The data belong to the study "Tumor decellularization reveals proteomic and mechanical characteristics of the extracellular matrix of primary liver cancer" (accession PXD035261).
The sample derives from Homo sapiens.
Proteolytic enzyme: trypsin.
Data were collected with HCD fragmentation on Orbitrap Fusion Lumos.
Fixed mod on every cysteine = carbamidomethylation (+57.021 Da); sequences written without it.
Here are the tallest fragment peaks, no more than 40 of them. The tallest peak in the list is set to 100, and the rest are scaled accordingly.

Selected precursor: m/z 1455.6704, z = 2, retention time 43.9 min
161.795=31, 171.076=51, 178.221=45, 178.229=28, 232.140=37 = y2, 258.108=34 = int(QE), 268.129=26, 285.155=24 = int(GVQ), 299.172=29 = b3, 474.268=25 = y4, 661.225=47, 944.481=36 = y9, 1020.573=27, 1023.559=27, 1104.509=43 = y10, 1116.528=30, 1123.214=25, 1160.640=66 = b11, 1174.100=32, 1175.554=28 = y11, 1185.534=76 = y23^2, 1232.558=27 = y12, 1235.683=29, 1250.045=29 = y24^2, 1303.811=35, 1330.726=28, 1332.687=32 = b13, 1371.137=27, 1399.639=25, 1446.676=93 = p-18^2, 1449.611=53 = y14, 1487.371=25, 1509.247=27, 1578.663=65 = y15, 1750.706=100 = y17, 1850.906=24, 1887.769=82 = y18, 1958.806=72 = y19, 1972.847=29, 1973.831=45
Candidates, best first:
  LGQLEGLLQAHGDEGCGACGGVQEELGR: 0.99
Monoisotopic mass: 2909.3396 Da; Precursor mass error: -4.6 ppm; Intensity explained: 59%; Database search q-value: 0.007; Source protein: EMILIN-1 (EMILIN1, Q9Y6C2); Species: Homo sapiens; Residues whose order the peaks leave open: L1-Q3, G6-Q9, G12-D13, G15-C16, G20-E24, E25-L26, G27-R28